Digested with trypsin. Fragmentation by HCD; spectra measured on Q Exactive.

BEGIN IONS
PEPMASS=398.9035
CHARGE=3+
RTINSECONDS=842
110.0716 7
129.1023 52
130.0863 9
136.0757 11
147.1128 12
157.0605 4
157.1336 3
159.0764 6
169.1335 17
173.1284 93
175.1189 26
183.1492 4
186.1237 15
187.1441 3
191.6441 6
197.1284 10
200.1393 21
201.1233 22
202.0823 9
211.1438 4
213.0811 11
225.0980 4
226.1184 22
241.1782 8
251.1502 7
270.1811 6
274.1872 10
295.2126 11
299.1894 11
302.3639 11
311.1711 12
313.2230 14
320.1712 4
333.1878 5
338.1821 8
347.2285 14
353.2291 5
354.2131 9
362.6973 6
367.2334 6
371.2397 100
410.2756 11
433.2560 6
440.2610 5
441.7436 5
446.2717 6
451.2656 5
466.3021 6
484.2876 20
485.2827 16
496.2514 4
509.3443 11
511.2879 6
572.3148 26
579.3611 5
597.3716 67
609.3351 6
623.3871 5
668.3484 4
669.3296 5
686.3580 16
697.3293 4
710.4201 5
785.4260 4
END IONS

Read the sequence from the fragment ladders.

The 3+ precursor ion, m/z 398.9035, has neutral mass 1193.689 Da.

y-ion series, C-terminus onward, starting at 19.018 (water plus a proton):
y1 175.1189: +156.1011 = R
y2 274.1872: +99.0683 = V
y3 371.2397: +97.0525 = P
y4 485.2827: +114.0430 = N
y5 572.3148: +87.0321 = S
y6 686.3580: +114.0432 = N
y7 785.4260: +99.0680 = V
Interval from the last y ion to the full peptide (MH+): 409.27 = a stretch that the mass alone does not identify

From a start of one proton (1.007), the b ions read from the N-terminal end:
b2 200.1393: +199.1320 = tentatively A + K, order unknown
b3 313.2230: +113.0837 = L/I
b4 410.2756: +97.0526 = P
b5 509.3443: +99.0687 = V
b6 623.3871: +114.0428 = N
b7 710.4201: +87.0330 = S

From these steps alone: [199.1320 Da]LPVNSNPVR. Each L may be isoleucine.

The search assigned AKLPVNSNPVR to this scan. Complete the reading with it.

- AK: calculated 199.132, observed 199.1320
Peptide mass: 1193.688 Da (calculated).

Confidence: 99%
Peaks accounted for: 371.24 (y3), 175.12 (y1), 572.31 (y5), 200.14 (b2), 485.28 (y4), 686.36 (y6), 186.12 (y3 2+), 313.22 (b3), 311.17 (internal-PVN), 410.28 (b4), 295.21 (b3-H2O), 509.34 (b5), 274.19 (y2), 197.13 (b4-NH3 2+), 354.21 (y3-NH3), 669.33 (y6-NH3), 441.74 (y8 2+), 353.23 (y3-H2O), 623.39 (b6), 710.42 (b7), 668.35 (y6-H2O), 785.43 (y7)